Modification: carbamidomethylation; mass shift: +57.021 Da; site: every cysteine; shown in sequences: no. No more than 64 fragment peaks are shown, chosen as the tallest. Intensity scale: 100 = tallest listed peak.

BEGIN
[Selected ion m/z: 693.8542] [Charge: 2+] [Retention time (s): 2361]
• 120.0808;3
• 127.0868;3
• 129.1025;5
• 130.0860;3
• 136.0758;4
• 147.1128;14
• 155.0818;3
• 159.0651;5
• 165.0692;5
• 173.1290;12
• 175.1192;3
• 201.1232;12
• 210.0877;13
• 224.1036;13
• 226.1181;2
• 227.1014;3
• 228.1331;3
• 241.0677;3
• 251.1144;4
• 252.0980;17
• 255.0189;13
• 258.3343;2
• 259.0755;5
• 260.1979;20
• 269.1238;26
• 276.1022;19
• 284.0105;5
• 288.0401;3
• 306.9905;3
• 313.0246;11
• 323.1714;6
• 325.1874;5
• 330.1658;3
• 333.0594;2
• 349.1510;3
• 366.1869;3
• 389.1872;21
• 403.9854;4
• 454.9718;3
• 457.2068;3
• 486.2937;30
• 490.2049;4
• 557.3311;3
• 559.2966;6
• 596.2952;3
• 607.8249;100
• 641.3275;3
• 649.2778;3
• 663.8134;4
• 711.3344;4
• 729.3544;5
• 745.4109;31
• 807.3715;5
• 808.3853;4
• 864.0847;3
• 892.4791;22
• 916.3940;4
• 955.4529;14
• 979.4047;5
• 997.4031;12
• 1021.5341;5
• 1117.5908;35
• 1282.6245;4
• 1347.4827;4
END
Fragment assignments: F immonium (120.0808); int. GP-CO (127.0868); y(1)-H2O (129.1025); y(1)-NH3 (130.0860); y(1) (147.1128); int. GP (155.0818); int. PQ (226.1181); int. PE (227.1014); b(3)-H2O (251.1144); b(3)-NH3 (252.0980); y(2) (260.1979); b(3) (269.1238); int. PPQ (323.1714); b(4)-NH3 (349.1510); y(4) (486.2937); y(5) (557.3311); y(10)++ (559.2966); y(11)++ (607.8249); y(7) (745.4109); y(8) (892.4791); y(10) (1117.5908)
Sequences that fit:
1. NGPPQFSTAPEIK at M+1, probable, 90%
Modifications: none
Chemical formula: C62H96N16O20
Calculated monoisotopic mass: 1384.6987 Da
Explained intensity: 56%
Cleavages seen: 8 of 12
Residues whose order the peaks leave open: N1-G2, P4-Q5, S7-T8, P10-E11

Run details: In terms of species, the sample is from Homo sapiens. The fragmentation method was HCD.